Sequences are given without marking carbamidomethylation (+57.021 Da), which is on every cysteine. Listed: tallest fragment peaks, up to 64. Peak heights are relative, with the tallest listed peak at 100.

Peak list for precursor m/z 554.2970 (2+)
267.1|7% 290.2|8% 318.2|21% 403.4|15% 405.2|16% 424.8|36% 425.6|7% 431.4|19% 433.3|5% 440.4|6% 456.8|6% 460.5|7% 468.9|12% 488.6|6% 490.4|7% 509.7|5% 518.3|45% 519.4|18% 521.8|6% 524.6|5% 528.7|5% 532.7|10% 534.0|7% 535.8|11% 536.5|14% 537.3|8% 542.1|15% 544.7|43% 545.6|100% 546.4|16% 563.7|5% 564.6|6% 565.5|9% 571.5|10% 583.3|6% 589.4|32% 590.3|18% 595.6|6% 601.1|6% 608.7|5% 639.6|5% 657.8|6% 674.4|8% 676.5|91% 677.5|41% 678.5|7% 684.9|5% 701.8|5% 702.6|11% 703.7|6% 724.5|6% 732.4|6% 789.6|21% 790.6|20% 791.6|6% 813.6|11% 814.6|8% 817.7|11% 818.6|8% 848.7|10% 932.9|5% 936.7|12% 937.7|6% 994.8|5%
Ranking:
* LGFLSALDDR selected as M+1 (90%)
Matched intensity: 47%
Fragment ions:
405.2	y3
589.4	y5
676.5	y6
789.6	y7
936.7	y8
468.9	y8²⁺
318.2	b3
431.4	b4
702.6	b7
817.7	b8
403.4	a4
490.4	a5
290.2	y2 or a3
518.3	y4 or b5
571.5	b6-H2O or y5-H2O
544.7	precursor-H2O²⁺
677.5	y6+i
703.7	b7+i
937.7	y8+i

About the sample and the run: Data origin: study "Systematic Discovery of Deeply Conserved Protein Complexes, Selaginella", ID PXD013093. Sample from Selaginella moellendorffii. Experimental condition: run type: fraction series; material: green tissue; extract: native protein extract, size exclusion chromatography; fraction: SEC fraction 30. Peptides were generated by digestion with trypsin. Source instrument: Orbitrap Fusion Lumos. The fragment scans are low resolution (about ±0.5 m/z).